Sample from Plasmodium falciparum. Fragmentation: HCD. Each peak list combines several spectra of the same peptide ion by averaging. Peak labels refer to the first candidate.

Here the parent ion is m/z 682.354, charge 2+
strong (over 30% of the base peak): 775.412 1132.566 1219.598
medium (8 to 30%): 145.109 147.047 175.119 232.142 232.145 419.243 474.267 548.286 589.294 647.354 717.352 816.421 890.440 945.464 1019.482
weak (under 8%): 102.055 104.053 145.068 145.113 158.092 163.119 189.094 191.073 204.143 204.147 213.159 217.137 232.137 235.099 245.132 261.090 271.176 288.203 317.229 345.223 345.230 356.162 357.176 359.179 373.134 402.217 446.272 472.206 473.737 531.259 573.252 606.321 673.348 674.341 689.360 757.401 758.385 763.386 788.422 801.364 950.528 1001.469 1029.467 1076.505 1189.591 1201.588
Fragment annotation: imm. E (102.055) | imm. M (104.053) | intact tag (145.109) | y1-NH3 (158.092) | y1 (175.119) | a1 (204.147) | internal ML-CO (217.137) | b1 (232.142) | internal ML (245.132) | internal EM (261.090) | y2-NH3 (271.176) | y2 (288.203) | a2 (317.229) | b2 (345.223) | internal QVE (357.176) | internal EDQ (373.134) | y3-NH3 (402.217) | y3 (419.243) | a3 (446.272) | internal EDQV (472.206) | b3 (474.267) | y4-NH3 (531.259) | y4 (548.286) | b4 (589.294) | y5 (647.354) | prec-H2O^2 (673.348) | a5 (689.360) | b5 (717.352) | y6-H2O (757.401) | y6-NH3 (758.385) | y6 (775.412) | a6 (788.422) | b6 (816.421) | y7 (890.440) | b7 (945.464) | y8-H2O (1001.469) | y8 (1019.482) | b8 (1076.505) | y9 (1132.566) | b9 (1189.591)
Leading candidate: [iTRAQ4plex]-SLEDQVEMLR (0.99)
Mods: an iTRAQ 4-plex tag on the N-terminus; Calculated mass: 1362.6935 Da; Intensity explained: 66%; Bonds covered: 9 of 9; Stretches of unproven order: none